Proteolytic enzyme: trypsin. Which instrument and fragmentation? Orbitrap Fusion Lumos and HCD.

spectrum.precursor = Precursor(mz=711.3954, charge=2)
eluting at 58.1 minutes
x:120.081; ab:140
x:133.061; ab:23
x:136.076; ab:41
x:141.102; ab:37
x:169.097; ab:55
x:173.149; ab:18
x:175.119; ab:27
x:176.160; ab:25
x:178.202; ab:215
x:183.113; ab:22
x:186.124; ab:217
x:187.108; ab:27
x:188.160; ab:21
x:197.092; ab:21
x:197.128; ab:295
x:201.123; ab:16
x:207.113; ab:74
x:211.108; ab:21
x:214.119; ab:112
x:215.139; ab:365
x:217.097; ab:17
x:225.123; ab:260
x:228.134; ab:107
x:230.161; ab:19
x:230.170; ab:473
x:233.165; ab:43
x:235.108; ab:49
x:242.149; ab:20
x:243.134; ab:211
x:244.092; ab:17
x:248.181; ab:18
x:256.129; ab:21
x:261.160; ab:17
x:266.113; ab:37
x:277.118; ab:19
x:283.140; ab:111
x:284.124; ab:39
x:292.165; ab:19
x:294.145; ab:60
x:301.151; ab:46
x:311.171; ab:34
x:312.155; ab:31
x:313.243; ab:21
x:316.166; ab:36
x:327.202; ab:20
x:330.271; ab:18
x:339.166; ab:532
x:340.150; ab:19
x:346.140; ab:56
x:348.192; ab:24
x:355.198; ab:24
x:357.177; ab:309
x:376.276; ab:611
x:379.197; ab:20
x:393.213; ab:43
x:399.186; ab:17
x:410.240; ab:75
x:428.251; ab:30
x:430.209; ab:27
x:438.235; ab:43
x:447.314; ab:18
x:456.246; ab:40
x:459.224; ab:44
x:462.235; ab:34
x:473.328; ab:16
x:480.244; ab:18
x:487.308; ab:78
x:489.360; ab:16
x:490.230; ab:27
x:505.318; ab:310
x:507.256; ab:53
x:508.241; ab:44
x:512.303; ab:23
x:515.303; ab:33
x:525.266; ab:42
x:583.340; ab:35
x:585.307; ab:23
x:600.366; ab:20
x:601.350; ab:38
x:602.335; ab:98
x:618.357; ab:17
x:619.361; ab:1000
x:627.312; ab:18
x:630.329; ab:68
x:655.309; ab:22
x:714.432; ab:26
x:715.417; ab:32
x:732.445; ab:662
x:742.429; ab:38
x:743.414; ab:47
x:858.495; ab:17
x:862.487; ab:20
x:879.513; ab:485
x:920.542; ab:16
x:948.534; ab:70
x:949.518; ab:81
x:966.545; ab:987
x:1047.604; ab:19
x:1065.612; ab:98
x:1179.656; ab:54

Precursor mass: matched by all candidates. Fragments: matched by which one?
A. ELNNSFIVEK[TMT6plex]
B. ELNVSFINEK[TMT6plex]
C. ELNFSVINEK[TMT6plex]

Select B (ELNVSFINEK[TMT6plex]). Matched ions (b and y): 6 for A, 11 for B and 8 for C.

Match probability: 99%
Marked peaks: 120.081 imm(F); 169.097 int(VS-H2O); 186.124 int(NV-CO); 187.108 int(VS); 207.113 int(SF-CO); 214.119 int(NV); 215.139 a2+; 217.097 int(SF-H2O); 225.123 b2-H2O+; 228.134 int(LN); 230.170 intact tag; 233.165 int(FI-CO); 235.108 int(SF); 243.134 b2+; 244.092 int(NE); 261.160 int(FI); 283.140 int(NVS-H2O); 301.151 int(NVS); 327.202 int(LNV); 339.166 b3-H2O+; 340.150 b3-NH3+; 348.192 int(SFI); 357.177 b3+; 376.276 y1+; 428.251 a4+; 438.235 b4-H2O+; 456.246 b4+; 462.235 int(SFIN); 487.308 y2-H2O+; 505.318 y2+; 525.266 b5-H2O+; 601.350 y3-H2O+; 602.335 y3-NH3+; 619.361 y3+; 714.432 y4-H2O+; 715.417 y4-NH3+; 732.445 y4+; 862.487 y5-NH3+; 879.513 y5+; 948.534 y6-H2O+; 949.518 y6-NH3+; 966.545 y6+; 1047.604 y7-H2O+; 1065.612 y7+; 1179.656 y8+